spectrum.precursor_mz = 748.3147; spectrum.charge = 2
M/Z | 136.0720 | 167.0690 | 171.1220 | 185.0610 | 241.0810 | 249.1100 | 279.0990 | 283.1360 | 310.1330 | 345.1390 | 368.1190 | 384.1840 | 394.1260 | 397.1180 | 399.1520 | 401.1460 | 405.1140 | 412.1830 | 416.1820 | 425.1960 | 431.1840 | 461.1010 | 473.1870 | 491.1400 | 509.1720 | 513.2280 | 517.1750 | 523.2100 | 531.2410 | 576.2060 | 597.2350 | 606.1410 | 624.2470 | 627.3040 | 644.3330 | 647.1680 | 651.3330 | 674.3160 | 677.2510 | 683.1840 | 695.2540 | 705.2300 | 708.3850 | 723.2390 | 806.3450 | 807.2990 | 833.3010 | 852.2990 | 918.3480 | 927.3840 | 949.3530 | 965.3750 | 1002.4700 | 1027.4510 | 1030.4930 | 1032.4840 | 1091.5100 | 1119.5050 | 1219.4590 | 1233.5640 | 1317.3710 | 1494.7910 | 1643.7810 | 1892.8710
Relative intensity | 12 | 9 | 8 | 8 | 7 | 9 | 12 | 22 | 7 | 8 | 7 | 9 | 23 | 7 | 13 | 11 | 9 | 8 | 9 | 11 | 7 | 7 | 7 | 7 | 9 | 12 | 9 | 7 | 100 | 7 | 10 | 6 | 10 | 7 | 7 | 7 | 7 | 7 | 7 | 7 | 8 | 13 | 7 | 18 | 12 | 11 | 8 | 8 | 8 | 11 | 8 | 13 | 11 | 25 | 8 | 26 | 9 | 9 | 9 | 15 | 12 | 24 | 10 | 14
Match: DDYDDVEIPANTE, probability 90%
PTMs: none
Calculated mass: 1494.5998 Da
Share of listed intensity explained: 36%
Bond coverage: 5 of 12
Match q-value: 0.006
Organism: Homo sapiens
Neutral mass: 1494.615 Da
What each peak is:
y2	249.1100
y5	531.2410
y6	644.3330
b3	394.1260
b6	723.2390
b7	852.2990
b8	965.3750
y3-H2O	345.1390
y4-H2O	416.1820
y5-H2O	513.2280
y6-NH3	627.3040
b4-H2O	491.1400
b6-H2O	705.2300
a6	695.2540
int. PAN	283.1360
int. PANT	384.1840

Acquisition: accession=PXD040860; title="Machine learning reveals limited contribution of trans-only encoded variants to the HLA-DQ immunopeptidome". The sample was obtained from Homo sapiens. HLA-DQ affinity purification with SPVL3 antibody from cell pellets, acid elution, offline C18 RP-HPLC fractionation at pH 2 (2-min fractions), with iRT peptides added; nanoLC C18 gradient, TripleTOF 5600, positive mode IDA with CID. The sample: run type: fraction series; strain: IHW09031; material: HLA-homozygous B lymphoblastoid cells; medium: RPMI with 15% fetal bovine serum and sodium pyruvate; extract: HLA-DQ-bound peptides (SPVL3 antibody affinity eluate); fraction: RP-HPLC fraction 19. Was there a digestion step? No, the peptides were measured without protease treatment. The measurements were made on TripleTOF 5600.